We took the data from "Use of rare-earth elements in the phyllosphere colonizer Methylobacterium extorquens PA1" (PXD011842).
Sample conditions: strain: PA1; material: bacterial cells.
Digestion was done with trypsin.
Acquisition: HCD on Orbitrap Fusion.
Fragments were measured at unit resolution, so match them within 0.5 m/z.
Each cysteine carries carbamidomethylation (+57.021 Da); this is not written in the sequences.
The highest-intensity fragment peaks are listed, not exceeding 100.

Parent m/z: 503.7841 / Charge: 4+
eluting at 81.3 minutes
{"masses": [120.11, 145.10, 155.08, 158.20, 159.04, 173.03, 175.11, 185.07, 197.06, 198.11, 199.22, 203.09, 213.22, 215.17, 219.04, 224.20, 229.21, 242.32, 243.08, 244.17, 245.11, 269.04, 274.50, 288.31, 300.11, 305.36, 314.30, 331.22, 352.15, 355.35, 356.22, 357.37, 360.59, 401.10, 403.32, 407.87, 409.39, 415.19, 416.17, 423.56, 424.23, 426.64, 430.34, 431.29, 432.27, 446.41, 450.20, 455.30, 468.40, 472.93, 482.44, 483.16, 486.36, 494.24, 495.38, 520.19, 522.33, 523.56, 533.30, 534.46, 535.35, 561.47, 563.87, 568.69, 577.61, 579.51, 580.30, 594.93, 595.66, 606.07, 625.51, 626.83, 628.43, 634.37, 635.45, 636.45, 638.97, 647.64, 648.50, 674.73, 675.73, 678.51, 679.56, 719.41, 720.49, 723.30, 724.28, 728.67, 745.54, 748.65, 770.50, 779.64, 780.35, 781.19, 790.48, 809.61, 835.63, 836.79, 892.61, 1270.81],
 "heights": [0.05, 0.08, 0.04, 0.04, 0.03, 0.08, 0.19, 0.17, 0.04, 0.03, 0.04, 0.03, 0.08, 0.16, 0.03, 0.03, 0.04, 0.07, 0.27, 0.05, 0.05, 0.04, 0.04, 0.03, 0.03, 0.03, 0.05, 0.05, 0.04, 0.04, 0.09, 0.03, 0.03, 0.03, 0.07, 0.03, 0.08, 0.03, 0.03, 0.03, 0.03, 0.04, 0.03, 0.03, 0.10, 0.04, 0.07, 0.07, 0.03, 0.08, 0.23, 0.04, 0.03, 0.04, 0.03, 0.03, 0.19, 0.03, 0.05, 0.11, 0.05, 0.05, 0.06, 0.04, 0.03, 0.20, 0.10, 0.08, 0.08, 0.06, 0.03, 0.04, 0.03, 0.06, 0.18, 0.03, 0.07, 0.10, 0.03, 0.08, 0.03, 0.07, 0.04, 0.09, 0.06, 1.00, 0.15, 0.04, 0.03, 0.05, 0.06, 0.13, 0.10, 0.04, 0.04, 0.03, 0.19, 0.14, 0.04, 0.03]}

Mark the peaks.
120.11 is immonium F, 175.11 is y1, 213.22 is b2, 403.32 is y3, 455.30 is b4, 482.44 is y11³⁺, 534.46 is y4, 535.35 is y4 M+1, 561.47 is b9²⁺, 606.07 is y9²⁺, 647.64 is y5 or b6-H2O, 674.73 is y10²⁺ or b11-H2O²⁺, 723.30 is y11²⁺, 779.64 is y12²⁺

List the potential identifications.
VLELLPHRYPFLMIDR (secure, 99%)

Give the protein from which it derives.
3-hydroxyacyl-[acyl-carrier-protein] dehydratase FabZ (fabZ, A0AAX3WGT5), residues 18 to 33.

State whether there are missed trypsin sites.
No cut occurred after R8, so the count is 1.

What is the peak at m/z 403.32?
The signal at m/z 403.32 is annotated y3: the last 3 residues (IDR), charge 1+.